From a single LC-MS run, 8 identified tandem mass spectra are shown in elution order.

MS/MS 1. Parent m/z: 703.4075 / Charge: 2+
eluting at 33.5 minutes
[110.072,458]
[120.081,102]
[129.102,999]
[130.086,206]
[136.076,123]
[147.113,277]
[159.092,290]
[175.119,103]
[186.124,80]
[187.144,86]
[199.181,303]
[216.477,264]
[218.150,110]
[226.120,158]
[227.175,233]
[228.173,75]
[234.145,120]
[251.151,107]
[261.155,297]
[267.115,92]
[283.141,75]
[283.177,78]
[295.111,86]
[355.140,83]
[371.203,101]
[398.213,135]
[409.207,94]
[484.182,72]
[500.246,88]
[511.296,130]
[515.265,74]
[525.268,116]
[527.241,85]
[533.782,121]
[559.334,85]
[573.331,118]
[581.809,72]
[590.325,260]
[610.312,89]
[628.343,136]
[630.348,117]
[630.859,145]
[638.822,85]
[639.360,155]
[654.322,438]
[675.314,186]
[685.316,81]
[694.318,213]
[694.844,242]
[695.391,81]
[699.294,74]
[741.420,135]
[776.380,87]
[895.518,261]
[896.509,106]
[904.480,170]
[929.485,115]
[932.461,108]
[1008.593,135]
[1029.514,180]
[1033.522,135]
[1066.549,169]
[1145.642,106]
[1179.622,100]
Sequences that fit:
1. LIIHFRDIHNK: 0.99
What each peak is: 110.072: Imm-H, 120.081: Imm-F, 129.102: y1-H2O, 130.086: y1-NH3, 147.113: y1, 199.181: a2, 227.175: b2, 261.155: y2, 398.213: y3, 511.296: y4, 525.268: y8-NH3²⁺, 533.782: y8²⁺, 573.331: b9²⁺, 581.809: y9-NH3²⁺, 590.325: y9²⁺, 630.348: b10²⁺, 895.518: b7, 929.485: y7, 1008.593: b8, 1066.549: y8, 1145.642: b9, 1179.622: y9

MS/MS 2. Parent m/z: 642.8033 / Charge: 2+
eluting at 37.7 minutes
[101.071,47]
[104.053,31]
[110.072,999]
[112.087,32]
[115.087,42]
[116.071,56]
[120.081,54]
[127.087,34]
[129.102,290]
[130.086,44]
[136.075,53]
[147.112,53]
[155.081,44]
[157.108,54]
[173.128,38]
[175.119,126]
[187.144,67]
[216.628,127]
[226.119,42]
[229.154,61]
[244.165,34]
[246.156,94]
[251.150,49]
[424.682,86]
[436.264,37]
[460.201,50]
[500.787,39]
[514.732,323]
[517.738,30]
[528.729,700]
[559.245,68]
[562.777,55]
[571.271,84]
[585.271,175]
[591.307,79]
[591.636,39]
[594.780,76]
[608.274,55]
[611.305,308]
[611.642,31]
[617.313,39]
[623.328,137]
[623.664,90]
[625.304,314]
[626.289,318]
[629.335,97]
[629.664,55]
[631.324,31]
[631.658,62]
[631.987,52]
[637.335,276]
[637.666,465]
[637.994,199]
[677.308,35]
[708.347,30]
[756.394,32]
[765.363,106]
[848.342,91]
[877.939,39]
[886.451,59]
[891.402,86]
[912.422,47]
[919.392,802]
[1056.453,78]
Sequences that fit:
1. SREADSMAAHLP: 0.99
What each peak is: 104.053: Imm-M, 110.072: Imm-H, 112.087: Imm-R-NH3, 116.071: y1, 229.154: y2, 424.682: b8²⁺, 460.201: b9²⁺, 528.729: b10²⁺, 559.245: b5, 585.271: b11²⁺, 708.347: y7-H2O, 891.402: a9, 912.422: y9, 919.392: b9, 1056.453: b10

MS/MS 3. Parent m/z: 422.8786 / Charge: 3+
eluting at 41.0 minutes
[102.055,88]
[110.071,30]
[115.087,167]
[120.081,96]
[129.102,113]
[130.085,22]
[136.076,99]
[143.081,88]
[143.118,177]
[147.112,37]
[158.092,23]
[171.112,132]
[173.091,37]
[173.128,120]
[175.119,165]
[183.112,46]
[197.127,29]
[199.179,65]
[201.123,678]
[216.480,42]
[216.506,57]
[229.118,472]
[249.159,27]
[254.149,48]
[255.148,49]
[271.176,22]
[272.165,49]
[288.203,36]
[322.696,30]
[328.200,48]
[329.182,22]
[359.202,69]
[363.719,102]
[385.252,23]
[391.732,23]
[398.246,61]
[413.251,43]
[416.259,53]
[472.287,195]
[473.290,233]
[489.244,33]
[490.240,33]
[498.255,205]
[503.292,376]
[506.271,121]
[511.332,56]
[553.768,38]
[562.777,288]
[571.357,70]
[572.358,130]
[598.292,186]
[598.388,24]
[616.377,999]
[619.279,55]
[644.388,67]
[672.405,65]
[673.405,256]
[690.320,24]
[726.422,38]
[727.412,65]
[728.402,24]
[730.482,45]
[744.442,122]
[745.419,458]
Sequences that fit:
1. AAEFRADFPSR: 0.98
What each peak is: 102.055: Imm-E, 115.087: a2, 120.081: Imm-F, 143.081: b2, 158.092: y1-NH3, 175.119: y1, 359.202: y3, 489.244: y4-NH3, 498.255: y8²⁺, 506.271: y4, 553.768: y9-H2O²⁺, 562.777: y9²⁺, 598.292: y10²⁺
Likely also present: VELSQLR [z=2] - 229.118: b2, 288.203: y2, 416.259: y3, 503.292: y4, 616.377: y5, 745.419: y6

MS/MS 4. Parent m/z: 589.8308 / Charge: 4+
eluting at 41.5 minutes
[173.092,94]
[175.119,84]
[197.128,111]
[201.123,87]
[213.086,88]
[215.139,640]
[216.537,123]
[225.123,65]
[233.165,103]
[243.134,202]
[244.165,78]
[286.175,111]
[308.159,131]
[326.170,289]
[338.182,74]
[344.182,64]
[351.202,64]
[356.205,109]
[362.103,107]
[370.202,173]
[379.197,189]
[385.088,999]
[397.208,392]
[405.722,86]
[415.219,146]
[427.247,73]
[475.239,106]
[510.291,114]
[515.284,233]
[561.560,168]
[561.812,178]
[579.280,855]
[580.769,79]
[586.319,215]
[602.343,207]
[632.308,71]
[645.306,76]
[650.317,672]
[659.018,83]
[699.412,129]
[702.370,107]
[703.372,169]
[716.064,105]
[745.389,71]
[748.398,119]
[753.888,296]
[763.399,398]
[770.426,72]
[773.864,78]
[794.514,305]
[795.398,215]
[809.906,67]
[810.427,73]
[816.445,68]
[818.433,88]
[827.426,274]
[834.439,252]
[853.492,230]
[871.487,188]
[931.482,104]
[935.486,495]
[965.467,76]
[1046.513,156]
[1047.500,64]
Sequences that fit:
1. LPDLSLVENKEHKPGPIGKER: 0.90
What each peak is: 175.119: y1, 308.159: b3-H2O, 326.170: b3, 370.202: y7-NH3²⁺, 427.247: y8²⁺, 561.560: y20⁴⁺, 561.812: y20⁴⁺+i, 699.412: y6, 716.064: y19³⁺, 748.398: y20³⁺, 853.492: y8
Likely also present: EITALAPSTM[Oxidation]K [z=2] - 243.134: b2, 344.182: b3, 415.219: b4, 579.280: y5, 650.317: y6, 763.399: y7, 834.439: y8, 935.486: y9

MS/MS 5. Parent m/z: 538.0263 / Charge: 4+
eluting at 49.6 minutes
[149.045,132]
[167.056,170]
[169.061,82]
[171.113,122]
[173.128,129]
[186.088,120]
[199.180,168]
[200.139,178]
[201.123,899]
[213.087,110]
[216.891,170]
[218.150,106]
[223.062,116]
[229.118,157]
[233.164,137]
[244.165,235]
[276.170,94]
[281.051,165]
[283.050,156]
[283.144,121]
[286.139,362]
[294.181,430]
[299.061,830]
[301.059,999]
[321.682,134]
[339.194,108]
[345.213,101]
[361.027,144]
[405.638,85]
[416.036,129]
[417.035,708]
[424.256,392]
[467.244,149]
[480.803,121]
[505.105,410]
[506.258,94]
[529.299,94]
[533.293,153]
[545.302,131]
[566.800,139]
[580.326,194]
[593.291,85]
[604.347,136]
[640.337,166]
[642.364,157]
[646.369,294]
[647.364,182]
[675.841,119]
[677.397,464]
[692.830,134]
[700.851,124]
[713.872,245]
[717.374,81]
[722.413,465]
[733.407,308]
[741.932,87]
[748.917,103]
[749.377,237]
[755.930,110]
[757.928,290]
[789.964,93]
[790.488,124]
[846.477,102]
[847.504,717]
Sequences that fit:
1. FYRLPQSALNTHQSPDFK: 0.90
What each peak is: 276.170: y2-H2O, 283.144: a2, 294.181: y2, 339.194: b5²⁺, 467.244: b3, 506.258: y4, 580.326: b4, 593.291: y5

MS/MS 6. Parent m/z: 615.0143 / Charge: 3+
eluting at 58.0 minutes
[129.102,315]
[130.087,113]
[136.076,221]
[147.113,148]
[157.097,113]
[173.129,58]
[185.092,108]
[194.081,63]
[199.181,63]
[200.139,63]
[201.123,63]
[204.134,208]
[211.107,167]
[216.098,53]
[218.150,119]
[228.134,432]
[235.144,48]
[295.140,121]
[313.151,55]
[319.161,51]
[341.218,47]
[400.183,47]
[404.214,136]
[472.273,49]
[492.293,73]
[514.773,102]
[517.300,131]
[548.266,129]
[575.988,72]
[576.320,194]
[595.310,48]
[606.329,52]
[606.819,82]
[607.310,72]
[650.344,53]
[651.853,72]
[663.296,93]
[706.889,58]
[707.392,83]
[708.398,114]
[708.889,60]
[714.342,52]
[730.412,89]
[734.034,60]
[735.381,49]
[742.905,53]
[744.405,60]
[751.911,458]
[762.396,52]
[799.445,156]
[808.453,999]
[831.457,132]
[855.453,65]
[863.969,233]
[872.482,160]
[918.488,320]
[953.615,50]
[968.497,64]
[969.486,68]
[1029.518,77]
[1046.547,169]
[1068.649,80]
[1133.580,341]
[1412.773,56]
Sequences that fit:
1. VQLSLLERLKDQTDGK: 0.99
What each peak is: 129.102: y1-H2O, 130.087: y1-NH3, 147.113: y1, 173.129: internal LS-CO, 200.139: a2, 201.123: internal LS, 204.134: y2, 211.107: b2-NH3, 228.134: b2, 319.161: y3, 341.218: b3, 548.266: y5, 595.310: y10²⁺, 651.853: y11²⁺, 663.296: y6, 708.398: y12²⁺, 742.905: y13-H2O²⁺, 751.911: y13²⁺, 799.445: y14-H2O²⁺, 808.453: y14²⁺, 863.969: y15-NH3²⁺, 872.482: y15²⁺

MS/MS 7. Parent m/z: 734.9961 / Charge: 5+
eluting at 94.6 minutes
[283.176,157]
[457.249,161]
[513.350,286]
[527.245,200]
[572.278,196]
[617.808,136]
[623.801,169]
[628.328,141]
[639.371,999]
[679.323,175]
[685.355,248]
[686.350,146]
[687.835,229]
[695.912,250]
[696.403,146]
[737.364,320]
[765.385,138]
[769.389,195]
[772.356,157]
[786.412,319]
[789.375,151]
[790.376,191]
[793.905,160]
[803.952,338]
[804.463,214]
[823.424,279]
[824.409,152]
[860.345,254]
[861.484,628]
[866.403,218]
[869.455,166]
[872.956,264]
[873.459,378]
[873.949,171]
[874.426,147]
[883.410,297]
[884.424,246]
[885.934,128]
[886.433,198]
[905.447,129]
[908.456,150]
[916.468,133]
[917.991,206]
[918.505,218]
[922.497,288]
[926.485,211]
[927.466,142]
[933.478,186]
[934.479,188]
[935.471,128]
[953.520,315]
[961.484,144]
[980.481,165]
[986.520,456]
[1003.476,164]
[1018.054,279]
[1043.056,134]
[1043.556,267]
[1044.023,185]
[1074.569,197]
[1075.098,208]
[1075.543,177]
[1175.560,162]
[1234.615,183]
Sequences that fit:
1. KGNTPLWLAANGGHLDVVQLLVQATADVDAADNRK: 0.90
What each peak is: 623.801: y12²⁺, 679.323: y13-NH3²⁺, 687.835: y13²⁺, 737.364: y14²⁺, 772.356: y7-NH3, 789.375: y7, 793.905: y15²⁺, 823.424: b16²⁺, 872.956: b17²⁺, 873.459: b17²⁺+i, 922.497: b18²⁺, 986.520: b19²⁺, 1003.476: y9, 1043.056: b20²⁺, 1043.556: b20²⁺+i, 1175.560: y11

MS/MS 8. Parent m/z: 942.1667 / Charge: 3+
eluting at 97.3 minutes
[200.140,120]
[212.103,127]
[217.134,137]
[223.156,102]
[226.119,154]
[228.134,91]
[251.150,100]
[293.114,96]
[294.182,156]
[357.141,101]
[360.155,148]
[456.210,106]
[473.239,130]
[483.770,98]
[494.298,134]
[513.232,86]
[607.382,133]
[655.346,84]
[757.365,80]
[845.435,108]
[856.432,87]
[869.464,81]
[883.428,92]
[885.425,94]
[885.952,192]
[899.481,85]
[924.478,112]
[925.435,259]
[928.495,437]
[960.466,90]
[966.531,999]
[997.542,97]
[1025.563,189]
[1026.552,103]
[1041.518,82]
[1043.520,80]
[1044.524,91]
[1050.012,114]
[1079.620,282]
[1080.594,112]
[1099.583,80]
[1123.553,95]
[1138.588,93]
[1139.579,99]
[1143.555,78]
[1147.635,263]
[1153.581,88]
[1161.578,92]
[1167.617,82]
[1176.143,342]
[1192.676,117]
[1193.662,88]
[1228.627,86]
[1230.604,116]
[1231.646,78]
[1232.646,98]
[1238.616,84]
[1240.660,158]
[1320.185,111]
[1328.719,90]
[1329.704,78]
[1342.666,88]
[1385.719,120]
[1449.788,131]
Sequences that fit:
1. VSGTEGPFGTSNIKEQLLPFDLSIFK: 0.90
What each peak is: 200.140: internal NI-CO, 226.119: b3-H2O, 228.134: internal NI, 294.182: y2, 360.155: internal PFD, 456.210: b5-H2O, 473.239: internal LPFD, 483.770: y8²⁺, 494.298: y4, 513.232: b6-H2O, 607.382: y5, 757.365: b8-H2O, 869.464: y7, 966.531: y8, 1025.563: y18²⁺, 1043.520: b20-NH3²⁺, 1079.620: y9, 1147.635: y20²⁺, 1167.617: y21-NH3²⁺, 1176.143: y21²⁺, 1231.646: y22-H2O²⁺, 1240.660: y22²⁺, 1449.788: y12

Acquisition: The sample originates from Mus musculus. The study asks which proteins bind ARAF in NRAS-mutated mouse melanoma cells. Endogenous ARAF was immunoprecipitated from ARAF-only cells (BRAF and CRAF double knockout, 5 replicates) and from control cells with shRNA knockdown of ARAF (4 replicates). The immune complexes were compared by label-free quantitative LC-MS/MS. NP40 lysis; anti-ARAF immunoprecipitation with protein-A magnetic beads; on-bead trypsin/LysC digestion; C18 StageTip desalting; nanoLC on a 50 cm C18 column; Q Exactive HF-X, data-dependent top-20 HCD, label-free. Proteolysis was carried out with trypsin. Peptides were fragmented with HCD and the spectra were recorded on Q Exactive HF-X.